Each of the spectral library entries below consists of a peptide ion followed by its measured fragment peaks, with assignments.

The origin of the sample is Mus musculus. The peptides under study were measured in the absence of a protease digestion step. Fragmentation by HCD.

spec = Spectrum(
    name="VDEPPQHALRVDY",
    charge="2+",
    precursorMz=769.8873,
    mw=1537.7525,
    m_z=np.array([598.315, 129.103, 653.831, 215.103, 1098.570, 500.285, 120.081, 243.134, 136.076, 102.056, 166.086, 873.458, 227.103, 911.426, 549.789, 1195.623, 237.160, 226.119, 736.400, 116.071, 110.072, 147.077, 663.338, 297.192, 136.062, 662.836, 344.146, 187.108, 507.778, 215.139, 213.123, 245.077, 679.347, 516.783, 239.128, 201.123, 665.362, 101.072, 104.053, 451.759]),
    RelativeIntensity=np.array([999, 356, 257, 225, 216, 209, 175, 162, 155, 133, 121, 118, 117, 117, 117, 107, 97, 95, 94, 92, 90, 86, 85, 84, 84, 83, 81, 80, 79, 77, 73, 68, 66, 65, 64, 63, 63, 62, 60, 59]),
    ann=["y10^2", "", "y11-18^2", "b2", "y9", "", "", "", "Y immonium", "E immonium", "", "y7", "internal EP", "", "y9^2", "y10", "", "internal PQ", "y6", "", "H immonium", "", "y11^2 13C", "", "", "y11^2", "b3", "a2", "", "", "", "internal DE", "b12^2", "", "", "", "y5", "Q immonium", "", ""]
)
Confidence: very high, 99%